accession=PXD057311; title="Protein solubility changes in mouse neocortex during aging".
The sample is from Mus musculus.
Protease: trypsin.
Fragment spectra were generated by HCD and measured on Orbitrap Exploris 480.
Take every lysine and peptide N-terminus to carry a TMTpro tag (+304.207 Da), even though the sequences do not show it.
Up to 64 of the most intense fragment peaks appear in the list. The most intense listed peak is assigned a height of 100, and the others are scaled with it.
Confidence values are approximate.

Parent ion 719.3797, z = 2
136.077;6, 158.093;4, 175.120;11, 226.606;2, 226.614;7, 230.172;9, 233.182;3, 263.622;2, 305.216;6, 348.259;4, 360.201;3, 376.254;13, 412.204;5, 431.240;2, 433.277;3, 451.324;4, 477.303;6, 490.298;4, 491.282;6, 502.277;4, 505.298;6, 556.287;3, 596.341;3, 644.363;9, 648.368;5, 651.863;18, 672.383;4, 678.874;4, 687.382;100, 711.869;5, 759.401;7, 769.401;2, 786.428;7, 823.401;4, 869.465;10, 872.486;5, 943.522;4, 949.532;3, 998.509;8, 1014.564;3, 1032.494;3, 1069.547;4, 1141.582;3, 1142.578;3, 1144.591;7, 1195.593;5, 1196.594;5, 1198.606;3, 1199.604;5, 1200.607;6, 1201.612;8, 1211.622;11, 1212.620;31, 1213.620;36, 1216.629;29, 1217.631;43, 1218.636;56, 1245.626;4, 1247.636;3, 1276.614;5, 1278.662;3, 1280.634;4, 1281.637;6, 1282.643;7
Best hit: AEM[+15.9949]NGLAAQGR (0.90)
Chemical formula: C52[13C]7H101N17[15N]2O20S; Calculated mass: 1436.7367 Da; Error: +5.7 ppm; Matched intensity: 36%; Bonds covered: 9 of 10; Source protein: Fructose-bisphosphate aldolase C (Aldoc, P05063); Organism: Mus musculus; Precursor neutral mass: 1436.745 Da
Peak annotations:
158.093: y1-NH3
175.120: y1
305.216: whole tag
348.259: a1
360.201: y3
376.254: b1
431.240: y4
477.303: a2
502.277: y5
505.298: b2
672.383: y7
687.382: precursor-CH4SO 2+
759.401: b5-CH4SO
769.401: y8-NH3
786.428: y8
823.401: b5
869.465: y9-CH4SO
872.486: b6-CH4SO
943.522: b7-CH4SO
998.509: y10-CH4SO
1014.564: b8-CH4SO
1245.626: b10-H2O